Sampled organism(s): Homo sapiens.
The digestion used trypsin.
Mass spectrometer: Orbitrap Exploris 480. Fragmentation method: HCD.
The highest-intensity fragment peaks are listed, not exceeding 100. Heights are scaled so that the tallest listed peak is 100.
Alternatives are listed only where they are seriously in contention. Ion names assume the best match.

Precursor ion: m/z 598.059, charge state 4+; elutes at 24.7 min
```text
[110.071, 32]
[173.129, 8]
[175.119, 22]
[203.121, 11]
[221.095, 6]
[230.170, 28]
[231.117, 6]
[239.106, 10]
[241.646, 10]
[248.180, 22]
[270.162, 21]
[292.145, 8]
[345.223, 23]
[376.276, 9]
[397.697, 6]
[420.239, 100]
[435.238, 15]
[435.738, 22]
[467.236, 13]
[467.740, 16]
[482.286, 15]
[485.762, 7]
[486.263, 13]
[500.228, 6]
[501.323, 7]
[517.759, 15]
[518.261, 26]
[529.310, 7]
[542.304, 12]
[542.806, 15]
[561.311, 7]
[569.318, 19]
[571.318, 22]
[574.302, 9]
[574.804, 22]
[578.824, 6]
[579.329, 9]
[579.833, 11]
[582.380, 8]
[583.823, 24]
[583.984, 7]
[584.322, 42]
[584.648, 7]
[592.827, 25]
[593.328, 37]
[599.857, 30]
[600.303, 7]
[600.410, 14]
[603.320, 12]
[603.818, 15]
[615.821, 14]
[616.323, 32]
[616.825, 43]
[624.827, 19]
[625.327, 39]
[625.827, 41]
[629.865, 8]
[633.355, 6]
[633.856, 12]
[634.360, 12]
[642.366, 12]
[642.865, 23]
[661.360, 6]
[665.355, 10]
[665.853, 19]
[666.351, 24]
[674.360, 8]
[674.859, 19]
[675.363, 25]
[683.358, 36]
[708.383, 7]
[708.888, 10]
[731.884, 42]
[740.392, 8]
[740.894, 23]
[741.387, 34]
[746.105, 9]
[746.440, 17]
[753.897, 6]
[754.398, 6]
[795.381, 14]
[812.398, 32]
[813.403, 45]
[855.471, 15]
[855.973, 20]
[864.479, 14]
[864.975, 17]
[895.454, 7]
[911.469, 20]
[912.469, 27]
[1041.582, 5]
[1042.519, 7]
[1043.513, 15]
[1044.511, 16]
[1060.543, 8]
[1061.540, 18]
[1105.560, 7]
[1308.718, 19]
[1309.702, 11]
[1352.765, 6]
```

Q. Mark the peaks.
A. 175.119 (y1), 345.223 (y3), 482.286 (y4), 241.646 (y4++), 569.318 (y5), 683.358 (y6), 812.398 (y7), 911.469 (y8), 1042.519 (y9), 486.263 (y13+++), 467.236 (b6++), 517.759 (b7++), 574.302 (b8++), 624.827 (b9++), 674.360 (b10++), 665.355 (y6-H2O), 795.381 (y7-NH3), 397.697 (y7-H2O++), 615.821 (b9-H2O++), 665.853 (b10-NH3++), 110.071 (imm(H)), 230.170 (whole tag), 666.351 (b10-NH3++ M+1)

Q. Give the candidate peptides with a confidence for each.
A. (tmt)-M(ox)RPSTDTITVMVENSHGLR - 0.99

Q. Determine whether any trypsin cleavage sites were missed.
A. None present.